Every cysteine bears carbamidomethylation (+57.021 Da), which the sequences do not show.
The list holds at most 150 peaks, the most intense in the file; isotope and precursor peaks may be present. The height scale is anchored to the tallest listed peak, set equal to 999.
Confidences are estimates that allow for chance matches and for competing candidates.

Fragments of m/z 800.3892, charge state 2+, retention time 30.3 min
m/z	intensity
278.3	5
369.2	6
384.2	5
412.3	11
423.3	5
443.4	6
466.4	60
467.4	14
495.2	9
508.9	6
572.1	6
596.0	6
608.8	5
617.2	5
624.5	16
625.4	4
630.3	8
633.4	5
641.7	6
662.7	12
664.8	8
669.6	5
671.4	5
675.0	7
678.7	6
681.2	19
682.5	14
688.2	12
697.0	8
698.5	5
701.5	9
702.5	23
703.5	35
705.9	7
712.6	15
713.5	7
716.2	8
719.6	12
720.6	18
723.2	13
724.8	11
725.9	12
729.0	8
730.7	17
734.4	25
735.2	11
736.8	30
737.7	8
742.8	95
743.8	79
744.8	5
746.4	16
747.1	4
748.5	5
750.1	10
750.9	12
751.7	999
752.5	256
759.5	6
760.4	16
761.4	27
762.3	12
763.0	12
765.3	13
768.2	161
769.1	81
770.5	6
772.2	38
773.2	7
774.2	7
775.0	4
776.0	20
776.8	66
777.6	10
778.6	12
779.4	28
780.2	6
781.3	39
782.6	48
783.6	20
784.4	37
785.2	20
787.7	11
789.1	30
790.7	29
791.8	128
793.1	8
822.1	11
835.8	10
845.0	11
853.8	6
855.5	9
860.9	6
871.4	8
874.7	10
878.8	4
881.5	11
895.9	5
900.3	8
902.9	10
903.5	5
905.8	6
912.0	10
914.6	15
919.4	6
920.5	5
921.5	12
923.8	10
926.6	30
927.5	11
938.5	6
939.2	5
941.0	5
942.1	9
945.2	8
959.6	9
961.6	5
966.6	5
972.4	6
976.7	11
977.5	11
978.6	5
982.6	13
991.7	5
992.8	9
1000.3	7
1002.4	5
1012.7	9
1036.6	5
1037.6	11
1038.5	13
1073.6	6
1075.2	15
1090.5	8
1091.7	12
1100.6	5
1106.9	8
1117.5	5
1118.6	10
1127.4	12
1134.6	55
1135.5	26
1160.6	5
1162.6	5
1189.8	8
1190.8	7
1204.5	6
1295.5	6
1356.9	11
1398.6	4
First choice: RSS(ph)VNGEAGPVPPPR 55%; alternatively RS(ph)SVNGEAGPVPPPR 40%
Peak labels, taking the likeliest candidate:
ion	m/z
y4	466.4
y4 isotope	467.4
y7-NH3	702.5
precursor-H3PO4(2+)	751.7
a7	782.6
y8	790.7
precursor-H2O(2+)	791.8
b11	1134.6
b11 isotope	1135.5

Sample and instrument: The biological material was derived from Mus musculus. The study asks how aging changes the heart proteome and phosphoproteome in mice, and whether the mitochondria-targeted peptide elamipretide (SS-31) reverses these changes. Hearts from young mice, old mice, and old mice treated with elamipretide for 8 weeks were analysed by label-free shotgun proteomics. Sample conditions: material: heart; extract: phosphopeptide enrichment (Fe-IMAC); method: LTQ Orbitrap Velos, CID ion trap MS/MS. Digestion enzyme: trypsin. The method of fragmentation was CID. Expect fragment mass errors of up to 0.5 m/z.